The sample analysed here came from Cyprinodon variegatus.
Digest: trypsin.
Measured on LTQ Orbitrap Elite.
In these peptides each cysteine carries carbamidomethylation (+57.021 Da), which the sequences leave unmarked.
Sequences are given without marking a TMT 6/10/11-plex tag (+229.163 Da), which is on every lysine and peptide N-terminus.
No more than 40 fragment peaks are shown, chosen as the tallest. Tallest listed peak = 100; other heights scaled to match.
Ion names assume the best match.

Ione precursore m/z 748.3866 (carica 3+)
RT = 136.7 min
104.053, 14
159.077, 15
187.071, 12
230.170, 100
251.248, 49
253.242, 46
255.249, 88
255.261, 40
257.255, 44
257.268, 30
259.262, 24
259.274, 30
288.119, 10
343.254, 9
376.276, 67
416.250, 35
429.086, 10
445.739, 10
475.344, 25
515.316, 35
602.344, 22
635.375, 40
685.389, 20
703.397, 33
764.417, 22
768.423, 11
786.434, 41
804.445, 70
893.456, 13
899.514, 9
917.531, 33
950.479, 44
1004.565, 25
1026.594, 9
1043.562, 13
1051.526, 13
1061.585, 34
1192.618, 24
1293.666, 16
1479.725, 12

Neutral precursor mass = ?
2242.138 Da, obtained as 3 × (m/z − 1.00728).

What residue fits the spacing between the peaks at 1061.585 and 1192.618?
It works out to 131.033, which fits methionine (M) (residue mass 131.040).

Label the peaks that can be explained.
y1 +K 376.276
y2 +V 475.344
y3 +C 635.375
y4 +E 764.417
y5 +E 893.456
y6 +G 950.479
y7 +T 1051.526
b1 +W 416.250
b2 +V 515.316
b3 +S 602.344
b4 +T 703.397
b5 +T 804.445
b6 +L 917.531
b7 +S 1004.565
b8 +G 1061.585
b9 +M 1192.618
b10 +T 1293.666
b12 +GE 1479.725
b4-H2O 685.389
b5-H2O 786.434
b6-H2O 899.514
b8-H2O 1043.562
internal TG 159.077
internal GE 187.071
internal TGE 288.119
Imm-M 104.053
tag ion 230.170

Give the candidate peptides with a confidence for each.
* WVSTTLSGMTGEECVK (99%)

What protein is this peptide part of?
Heme binding protein 2 (A0A3Q2G4X8), residues 39 to 54.

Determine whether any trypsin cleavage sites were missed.
No missed cleavages.

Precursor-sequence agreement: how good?
Expected m/z 748.3866; deviation 0.0 ppm.